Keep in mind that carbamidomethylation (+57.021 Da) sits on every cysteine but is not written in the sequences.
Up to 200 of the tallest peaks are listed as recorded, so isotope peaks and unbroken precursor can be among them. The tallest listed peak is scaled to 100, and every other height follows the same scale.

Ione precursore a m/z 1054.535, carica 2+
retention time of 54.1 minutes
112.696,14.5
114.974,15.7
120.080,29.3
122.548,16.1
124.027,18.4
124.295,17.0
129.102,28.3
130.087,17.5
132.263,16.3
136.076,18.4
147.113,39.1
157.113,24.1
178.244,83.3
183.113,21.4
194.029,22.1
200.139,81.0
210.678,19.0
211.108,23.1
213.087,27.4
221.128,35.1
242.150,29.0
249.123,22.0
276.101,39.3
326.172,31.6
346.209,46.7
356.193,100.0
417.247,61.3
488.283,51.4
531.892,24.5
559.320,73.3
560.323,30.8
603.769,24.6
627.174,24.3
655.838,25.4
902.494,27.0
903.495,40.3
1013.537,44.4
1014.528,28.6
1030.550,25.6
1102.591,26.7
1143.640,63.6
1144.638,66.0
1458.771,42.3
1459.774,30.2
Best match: NIQM(+15.99)FSDILQTEIAAAAQK
Confidence in the match: 99%
Modified residues: oxidation on M4; Elemental formula: C91H150N24O31S; Measured neutral mass: 2107.055 Da; Cleavage: one end was not made by the enzyme
Peak assignments: {"147.113": "y1+", "346.209": "y3+", "417.247": "y4+", "488.283": "y5+", "559.320": "y6+", "902.494": "y9+", "1030.550": "y10+", "1143.640": "y11+", "1458.771": "y14+", "356.193": "b3+", "129.102": "y1-H2O+", "130.087": "y1-NH3+", "1013.537": "y10-NH3+", "211.108": "b2-NH3+", "1014.528": "b9-CH4SO+", "200.139": "a2+", "242.150": "int IQ", "276.101": "int QM(+15.99)", "120.080": "F immonium", "560.323": "y6+ isotope", "1144.638": "y11+ isotope", "1459.774": "y14+ isotope"}

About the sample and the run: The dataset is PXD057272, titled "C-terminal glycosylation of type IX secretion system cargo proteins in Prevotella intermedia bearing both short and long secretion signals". Sample organism: Prevotella intermedia ATCC 25611 = DSM 20706. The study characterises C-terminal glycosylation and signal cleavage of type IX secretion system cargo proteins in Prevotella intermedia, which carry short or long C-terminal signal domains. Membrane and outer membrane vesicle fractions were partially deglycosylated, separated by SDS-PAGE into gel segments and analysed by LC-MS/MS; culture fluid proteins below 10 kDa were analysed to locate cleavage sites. Sample details: strain: ATCC 25611; medium: brain-heart infusion and tryptic soy broth with hemin, vitamin K and cysteine; time: 24 h growth. Cleaved with trypsin. What were the spectra measured on? Orbitrap Fusion Lumos.